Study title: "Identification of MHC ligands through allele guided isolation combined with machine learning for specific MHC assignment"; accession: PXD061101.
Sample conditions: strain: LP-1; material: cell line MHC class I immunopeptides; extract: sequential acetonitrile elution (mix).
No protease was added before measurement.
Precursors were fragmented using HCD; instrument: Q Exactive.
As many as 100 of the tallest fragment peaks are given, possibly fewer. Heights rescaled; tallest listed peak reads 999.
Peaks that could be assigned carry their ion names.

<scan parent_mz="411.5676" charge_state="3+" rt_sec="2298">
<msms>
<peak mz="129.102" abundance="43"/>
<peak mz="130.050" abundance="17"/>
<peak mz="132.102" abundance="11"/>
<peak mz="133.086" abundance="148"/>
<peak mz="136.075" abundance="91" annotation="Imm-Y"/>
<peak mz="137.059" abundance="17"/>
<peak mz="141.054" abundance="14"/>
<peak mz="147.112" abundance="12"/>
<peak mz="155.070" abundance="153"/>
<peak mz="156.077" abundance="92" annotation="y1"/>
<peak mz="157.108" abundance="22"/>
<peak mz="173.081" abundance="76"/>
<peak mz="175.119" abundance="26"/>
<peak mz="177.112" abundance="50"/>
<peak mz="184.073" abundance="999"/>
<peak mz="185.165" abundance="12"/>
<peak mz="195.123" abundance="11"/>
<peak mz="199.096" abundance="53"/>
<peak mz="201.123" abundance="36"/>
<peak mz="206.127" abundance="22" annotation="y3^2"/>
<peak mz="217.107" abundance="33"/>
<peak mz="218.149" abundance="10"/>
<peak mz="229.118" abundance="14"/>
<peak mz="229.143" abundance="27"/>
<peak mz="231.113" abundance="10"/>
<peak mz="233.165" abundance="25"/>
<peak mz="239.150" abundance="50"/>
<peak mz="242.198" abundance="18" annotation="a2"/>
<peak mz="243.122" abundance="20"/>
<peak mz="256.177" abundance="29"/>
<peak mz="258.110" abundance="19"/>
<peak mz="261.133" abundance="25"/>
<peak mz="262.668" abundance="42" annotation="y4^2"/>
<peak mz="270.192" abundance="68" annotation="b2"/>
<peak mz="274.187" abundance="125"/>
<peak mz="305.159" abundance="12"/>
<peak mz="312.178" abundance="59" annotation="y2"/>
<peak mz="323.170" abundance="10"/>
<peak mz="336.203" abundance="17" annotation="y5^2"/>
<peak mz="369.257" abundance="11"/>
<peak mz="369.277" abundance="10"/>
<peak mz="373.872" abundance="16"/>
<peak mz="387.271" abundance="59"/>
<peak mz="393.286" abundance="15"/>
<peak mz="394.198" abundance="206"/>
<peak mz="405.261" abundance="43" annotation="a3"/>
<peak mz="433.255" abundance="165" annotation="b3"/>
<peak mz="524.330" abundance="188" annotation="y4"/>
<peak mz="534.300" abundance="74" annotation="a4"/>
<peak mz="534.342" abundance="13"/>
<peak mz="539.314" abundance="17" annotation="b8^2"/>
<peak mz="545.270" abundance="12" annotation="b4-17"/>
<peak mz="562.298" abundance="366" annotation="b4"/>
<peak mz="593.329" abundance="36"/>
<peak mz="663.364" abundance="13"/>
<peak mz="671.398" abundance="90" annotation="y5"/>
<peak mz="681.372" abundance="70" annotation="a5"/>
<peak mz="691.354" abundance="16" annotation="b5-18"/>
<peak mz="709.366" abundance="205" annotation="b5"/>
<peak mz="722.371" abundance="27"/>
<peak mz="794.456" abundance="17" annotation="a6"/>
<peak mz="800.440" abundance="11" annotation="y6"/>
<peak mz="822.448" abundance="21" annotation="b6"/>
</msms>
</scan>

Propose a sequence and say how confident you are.
RLYEFIVRH (0.99)

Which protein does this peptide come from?
DNA topoisomerase 3-alpha (TOP3A, Q13472), residues 432 to 440.

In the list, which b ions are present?
b2, b3, b4, b5, b6 and b8.